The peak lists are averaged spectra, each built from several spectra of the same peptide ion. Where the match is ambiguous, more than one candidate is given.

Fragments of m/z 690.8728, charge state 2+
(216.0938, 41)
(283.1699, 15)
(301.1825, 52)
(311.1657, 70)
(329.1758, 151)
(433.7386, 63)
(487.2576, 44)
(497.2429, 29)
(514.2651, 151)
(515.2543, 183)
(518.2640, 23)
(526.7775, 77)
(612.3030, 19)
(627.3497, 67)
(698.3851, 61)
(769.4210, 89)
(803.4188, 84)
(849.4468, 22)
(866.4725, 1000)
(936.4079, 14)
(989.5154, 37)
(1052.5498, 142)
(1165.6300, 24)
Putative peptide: NTLWPAALPGGGAR
Match confidence: secure, 99%
Modifications: none
Explained intensity: 94%
Cleavages seen: 7 of 13
Residues whose order the peaks leave open: N1-T2, P9-R14
Fragment ions: 866.4725 y10, 515.2543 b4, 514.2651 y6, 329.1758 b3, 1052.5498 y11, 769.4210 y9, 526.7775 y11^2+, 311.1657 b3-H2O, 627.3497 y7, 433.7386 y10^2+, 698.3851 y8, 301.1825 a3, 487.2576 a4, 216.0938 b2, 497.2429 b4-H2O, 1165.6300 y12, 518.2640 y11-NH3^2+, 849.4468 b8-H2O, 612.3030 b5

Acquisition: organism=Zea mays. Dissociation method: CID.